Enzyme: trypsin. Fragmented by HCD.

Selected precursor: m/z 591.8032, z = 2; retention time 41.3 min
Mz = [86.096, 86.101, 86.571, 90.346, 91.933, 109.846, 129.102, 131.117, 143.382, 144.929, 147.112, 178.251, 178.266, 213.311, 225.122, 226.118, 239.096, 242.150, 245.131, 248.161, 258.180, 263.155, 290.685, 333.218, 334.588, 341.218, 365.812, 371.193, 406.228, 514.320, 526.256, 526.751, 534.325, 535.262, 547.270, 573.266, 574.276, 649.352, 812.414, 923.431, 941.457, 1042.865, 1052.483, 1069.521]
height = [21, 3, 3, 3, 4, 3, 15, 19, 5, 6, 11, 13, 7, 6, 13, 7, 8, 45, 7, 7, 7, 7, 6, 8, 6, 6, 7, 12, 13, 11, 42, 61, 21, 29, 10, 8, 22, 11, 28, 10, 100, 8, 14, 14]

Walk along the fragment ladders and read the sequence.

Charge 2+ and m/z 591.8032 put the neutral mass of the precursor at 1181.592 Da.

With water plus a proton (19.018) as the starting point, the y ladder from the C-terminus reads:
y1 147.112: +128.094 = K
y2 248.161: +101.049 = T
y4 406.228: +158.067 = maybe A + S, or G + T; order not shown
y5 534.325: +128.097 = K
y6 649.352: +115.027 = D
y7 812.414: +163.062 = Y
y8 941.457: +129.043 = E
y9 1069.521: +128.064 = Q
Last y ion to whole peptide (MH+): 113.08 = L/I

b series, N-terminal residue first, counted from a proton (1.007):
b2 242.150: +241.143 = maybe L/I + Q; order not shown
b3 371.193: +129.043 = E

The steps fix LQEYDK<158.067>TK, where a mass stands for residues that they leave open. L stands for leucine or isoleucine, which have the same mass.

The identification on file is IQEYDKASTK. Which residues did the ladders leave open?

The gap of 158.067 is AS, calculated 158.069.
Its calculated mass is 1181.593 Da, and the precursor gives 1181.592.

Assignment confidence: near certain
Assigned peaks: 147.112 (y1) | 248.161 (y2) | 406.228 (y4) | 534.325 (y5) | 649.352 (y6) | 812.414 (y7) | 941.457 (y8) | 1069.521 (y9) | 535.262 (y9 2+) | 242.150 (b2) | 371.193 (b3) | 129.102 (y1-H2O) | 1052.483 (y9-NH3) | 526.256 (y9-H2O 2+) | 526.751 (y9-NH3 2+) | 225.122 (b2-NH3) | 86.096 (Imm-L/I)